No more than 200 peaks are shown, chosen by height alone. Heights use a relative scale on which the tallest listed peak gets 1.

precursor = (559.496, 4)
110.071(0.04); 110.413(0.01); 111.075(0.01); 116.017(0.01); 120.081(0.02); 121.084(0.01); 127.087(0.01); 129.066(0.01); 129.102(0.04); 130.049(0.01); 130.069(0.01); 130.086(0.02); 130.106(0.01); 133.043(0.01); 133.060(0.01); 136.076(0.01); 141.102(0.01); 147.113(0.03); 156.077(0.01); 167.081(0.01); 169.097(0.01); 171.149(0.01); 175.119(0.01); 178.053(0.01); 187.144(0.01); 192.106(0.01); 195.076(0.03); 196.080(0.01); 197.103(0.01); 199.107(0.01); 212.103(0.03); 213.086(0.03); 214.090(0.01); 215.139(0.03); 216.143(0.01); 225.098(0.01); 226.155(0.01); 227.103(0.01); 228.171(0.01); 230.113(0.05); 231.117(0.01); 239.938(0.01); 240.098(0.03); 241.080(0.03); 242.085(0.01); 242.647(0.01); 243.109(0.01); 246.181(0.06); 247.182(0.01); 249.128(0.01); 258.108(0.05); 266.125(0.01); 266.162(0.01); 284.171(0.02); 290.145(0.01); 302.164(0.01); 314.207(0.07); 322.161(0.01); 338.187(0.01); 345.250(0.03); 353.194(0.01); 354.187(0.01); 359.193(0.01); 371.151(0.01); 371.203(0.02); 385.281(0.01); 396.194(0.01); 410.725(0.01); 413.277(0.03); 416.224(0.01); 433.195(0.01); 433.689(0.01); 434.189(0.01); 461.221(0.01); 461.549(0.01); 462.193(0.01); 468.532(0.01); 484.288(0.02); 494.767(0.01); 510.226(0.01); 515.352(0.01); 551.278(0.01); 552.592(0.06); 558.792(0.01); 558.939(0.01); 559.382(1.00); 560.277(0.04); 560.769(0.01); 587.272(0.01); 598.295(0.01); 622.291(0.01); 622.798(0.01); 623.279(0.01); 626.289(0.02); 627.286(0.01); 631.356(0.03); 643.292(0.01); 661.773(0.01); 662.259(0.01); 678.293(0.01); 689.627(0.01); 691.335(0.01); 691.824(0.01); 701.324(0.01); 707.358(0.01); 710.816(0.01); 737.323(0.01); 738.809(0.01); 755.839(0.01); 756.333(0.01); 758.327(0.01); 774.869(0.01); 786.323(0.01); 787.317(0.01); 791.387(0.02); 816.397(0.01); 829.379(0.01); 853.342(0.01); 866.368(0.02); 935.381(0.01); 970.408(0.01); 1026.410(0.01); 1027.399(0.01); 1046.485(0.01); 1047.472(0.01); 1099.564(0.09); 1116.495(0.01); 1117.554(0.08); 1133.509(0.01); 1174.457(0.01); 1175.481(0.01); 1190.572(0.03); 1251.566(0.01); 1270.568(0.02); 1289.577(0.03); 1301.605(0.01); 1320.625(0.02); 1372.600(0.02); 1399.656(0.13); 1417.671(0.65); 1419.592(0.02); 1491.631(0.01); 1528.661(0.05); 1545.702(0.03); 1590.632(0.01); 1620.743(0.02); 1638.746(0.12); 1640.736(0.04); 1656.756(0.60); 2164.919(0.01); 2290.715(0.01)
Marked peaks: -
Peptide call: none found
Precursor neutral mass: 2233.955 Da

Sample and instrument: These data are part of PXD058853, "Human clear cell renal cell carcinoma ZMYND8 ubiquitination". The sample comes from Homo sapiens. 293T cells expressing HA- or Flag-tagged ZMYND8, ubiquitin and SPOP; anti-HA/anti-Flag agarose pull-down, SDS elution, trypsin digestion; EASY-nLC 1200 reversed-phase nanoLC, Orbitrap Exploris 480, HCD MS/MS, data-dependent acquisition. Recorded for this sample: strain: HEK293T; material: cell lysate immunoprecipitate; genotype: overexpression of tagged ZMYND8, ubiquitin and SPOP. Enzymatic digestion was performed using trypsin. Fragment m/z values are singly charged equivalents where a charge could be assigned, and as recorded otherwise.